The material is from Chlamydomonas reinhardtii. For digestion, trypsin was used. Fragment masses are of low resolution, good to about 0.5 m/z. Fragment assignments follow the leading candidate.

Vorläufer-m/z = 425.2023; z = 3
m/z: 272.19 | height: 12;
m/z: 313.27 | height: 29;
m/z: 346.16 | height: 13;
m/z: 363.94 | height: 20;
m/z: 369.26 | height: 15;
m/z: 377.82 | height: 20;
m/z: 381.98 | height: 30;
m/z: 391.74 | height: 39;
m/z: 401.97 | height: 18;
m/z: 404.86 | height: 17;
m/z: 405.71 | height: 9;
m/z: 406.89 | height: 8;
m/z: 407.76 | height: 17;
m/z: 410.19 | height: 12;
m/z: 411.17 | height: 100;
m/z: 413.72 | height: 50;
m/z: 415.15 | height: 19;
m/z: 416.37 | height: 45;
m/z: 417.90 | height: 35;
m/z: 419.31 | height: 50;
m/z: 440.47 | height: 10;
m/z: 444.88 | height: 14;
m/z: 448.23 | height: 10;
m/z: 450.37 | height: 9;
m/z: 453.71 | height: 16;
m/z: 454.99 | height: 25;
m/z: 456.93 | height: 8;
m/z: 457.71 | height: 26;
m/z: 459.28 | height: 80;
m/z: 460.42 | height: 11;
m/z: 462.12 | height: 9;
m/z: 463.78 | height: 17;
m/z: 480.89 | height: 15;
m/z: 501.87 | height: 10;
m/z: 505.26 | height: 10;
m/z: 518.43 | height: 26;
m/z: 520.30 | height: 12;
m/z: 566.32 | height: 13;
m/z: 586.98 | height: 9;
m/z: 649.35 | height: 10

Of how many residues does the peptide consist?
A total of 10 residues.

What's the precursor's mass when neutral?
1272.585 Da = 3 × (m/z − 1.00728).

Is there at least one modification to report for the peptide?
No reportable modification.

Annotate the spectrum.
y3 at 419.31; y9^3 at 391.74; b5^2 at 313.27; y8^2 at 518.43; b6^2 at 377.82; y4 at 520.30; y2 at 272.19; y7^2 at 440.47; b8^2 at 501.87; y5 at 649.35; y9^2 at 586.98

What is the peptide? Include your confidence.
1. THRDDETFPR	very strong, 99%

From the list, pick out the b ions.
b5, b6 and b8.